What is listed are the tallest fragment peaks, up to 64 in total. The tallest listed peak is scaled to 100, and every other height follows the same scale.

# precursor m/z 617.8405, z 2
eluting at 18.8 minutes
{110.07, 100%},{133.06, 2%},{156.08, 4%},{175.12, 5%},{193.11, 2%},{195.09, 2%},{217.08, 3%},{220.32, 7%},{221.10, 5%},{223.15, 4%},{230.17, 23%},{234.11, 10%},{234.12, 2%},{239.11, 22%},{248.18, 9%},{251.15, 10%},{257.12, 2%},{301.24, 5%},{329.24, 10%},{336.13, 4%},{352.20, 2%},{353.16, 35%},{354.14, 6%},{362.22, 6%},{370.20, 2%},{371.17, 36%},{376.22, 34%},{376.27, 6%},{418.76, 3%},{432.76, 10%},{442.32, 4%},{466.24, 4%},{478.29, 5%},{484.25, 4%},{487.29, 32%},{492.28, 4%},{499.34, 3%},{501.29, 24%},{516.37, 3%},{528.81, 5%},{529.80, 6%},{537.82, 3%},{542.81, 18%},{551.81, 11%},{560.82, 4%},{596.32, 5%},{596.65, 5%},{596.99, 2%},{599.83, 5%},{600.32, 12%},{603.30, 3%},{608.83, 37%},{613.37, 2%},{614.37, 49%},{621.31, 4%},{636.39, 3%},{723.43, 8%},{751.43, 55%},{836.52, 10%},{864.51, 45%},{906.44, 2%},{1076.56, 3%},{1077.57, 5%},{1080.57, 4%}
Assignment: [TMT6plex]-VLGDHLHTN
Reliability: high
Molecular formula: C51[13C]4H88N15[15N]O16; Precursor mass error: -0.3 ppm; Matched intensity: 79%; Cleavages seen: 8 of 8; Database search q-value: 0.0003; Neutral mass: 1233.666 Da; Termini: one end was not made by the enzyme; Stretches of unproven order: none
Matched peaks: [(133.06, "y1"), (234.11, "y2"), (371.17, "y3"), (484.25, "y4"), (621.31, "y5"), (906.44, "y8"), (329.24, "b1"), (442.32, "b2"), (499.34, "b3"), (614.37, "b4"), (751.43, "b5"), (376.22, "b5(2+)"), (864.51, "b6"), (432.76, "b6(2+)"), (501.29, "b7(2+)"), (551.81, "b8(2+)"), (217.08, "y2-NH3"), (353.16, "y3-H2O"), (354.14, "y3-NH3"), (466.24, "y4-H2O"), (603.30, "y5-H2O"), (492.28, "b7-H2O(2+)"), (542.81, "b8-H2O(2+)"), (301.24, "a1"), (723.43, "a5"), (836.52, "a6"), (608.83, "parent-H2O(2+)"), (221.10, "internal-HT-H2O"), (223.15, "internal-HL-CO"), (239.11, "internal-HT"), (251.15, "internal-HL"), (352.20, "internal-LHT"), (110.07, "immonium H"), (230.17, "whole tag")]

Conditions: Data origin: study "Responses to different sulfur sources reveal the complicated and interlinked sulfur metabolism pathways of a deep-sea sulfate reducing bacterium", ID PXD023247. This one is from Oceanidesulfovibrio marinus. The sample: run type: fraction series; strain: CS1; material: cells. Proteolysis was carried out with trypsin. The measurements used Q Exactive Plus as the mass spectrometer and HCD for fragmentation.